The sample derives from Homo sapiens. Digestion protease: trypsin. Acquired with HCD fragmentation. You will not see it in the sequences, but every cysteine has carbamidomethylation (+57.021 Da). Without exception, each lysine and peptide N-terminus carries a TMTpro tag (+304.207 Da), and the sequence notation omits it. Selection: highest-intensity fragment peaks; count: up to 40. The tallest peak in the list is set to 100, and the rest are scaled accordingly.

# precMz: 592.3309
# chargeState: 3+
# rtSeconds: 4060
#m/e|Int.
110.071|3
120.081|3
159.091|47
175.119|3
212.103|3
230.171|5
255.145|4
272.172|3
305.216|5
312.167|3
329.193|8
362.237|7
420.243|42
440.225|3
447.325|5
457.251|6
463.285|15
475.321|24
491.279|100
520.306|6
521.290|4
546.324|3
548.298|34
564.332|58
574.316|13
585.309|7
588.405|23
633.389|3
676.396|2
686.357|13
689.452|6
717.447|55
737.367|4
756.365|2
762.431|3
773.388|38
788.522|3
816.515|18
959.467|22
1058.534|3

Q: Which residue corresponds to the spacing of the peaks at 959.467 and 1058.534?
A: A gap of 99.067 fits valine (V), residue mass 99.068.

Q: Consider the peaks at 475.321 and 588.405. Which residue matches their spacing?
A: The spacing comes out at 113.084. That corresponds to leucine or isoleucine (L/I), residue mass 113.084.

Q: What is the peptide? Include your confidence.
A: GILEVWSTQQGPR, probability 99%

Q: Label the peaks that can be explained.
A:
175.119,y1+
272.172,y2+
329.193,y3+
457.251,y4+
585.309,y5+
686.357,y6+
773.388,y7+
959.467,y8+
1058.534,y9+
362.237,b1+
475.321,b2+
588.405,b3+
717.447,b4+
816.515,b5+
255.145,y2-NH3+
312.167,y3-NH3+
440.225,y4-NH3+
756.365,y7-NH3+
447.325,a2+
689.452,a4+
788.522,a5+
159.091,immonium W
305.216,tag ion